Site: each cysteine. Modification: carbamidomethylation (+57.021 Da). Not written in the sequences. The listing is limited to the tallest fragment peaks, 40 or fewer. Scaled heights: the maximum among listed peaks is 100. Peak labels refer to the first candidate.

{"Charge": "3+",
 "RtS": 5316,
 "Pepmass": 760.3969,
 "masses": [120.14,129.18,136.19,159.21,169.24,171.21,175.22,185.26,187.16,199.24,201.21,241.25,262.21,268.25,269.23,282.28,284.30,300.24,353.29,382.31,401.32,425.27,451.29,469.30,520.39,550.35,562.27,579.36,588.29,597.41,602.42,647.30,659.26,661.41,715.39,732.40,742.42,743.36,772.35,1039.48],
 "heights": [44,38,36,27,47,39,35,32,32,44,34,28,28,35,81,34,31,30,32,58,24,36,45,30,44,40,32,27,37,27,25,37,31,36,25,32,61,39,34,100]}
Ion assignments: 129.18 -> y1-H2O, 136.19 -> immonium Y, 171.21 -> a2, 199.24 -> b2, 262.21 -> y2, 300.24 -> b3, 425.27 -> y3, 520.39 -> y9^2, 588.29 -> y4, 659.26 -> y5, 772.35 -> y6, 1039.48 -> y9
Assignment: VVTAPTNGACGIVPAVLAYYDK (prob. 0.90)
Modifications: only the fixed ones; Calculated monoisotopic mass: 2278.1668 Da; Precursor mass error: +0.9 ppm; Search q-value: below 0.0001; Precursor neutral mass: 2278.169 Da; Stretches of unproven order: A4-V13, P14-V16, D21-K22

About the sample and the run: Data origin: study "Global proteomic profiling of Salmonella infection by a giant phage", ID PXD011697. The biological source of the sample is Salmonella phage SPN3US. The sample: material: cells; medium: M9CA medium with glucose. The peptides result from digestion with trypsin. Instrument = Orbitrap Fusion Lumos. Fragments were measured at unit resolution, so match them within 0.5 m/z.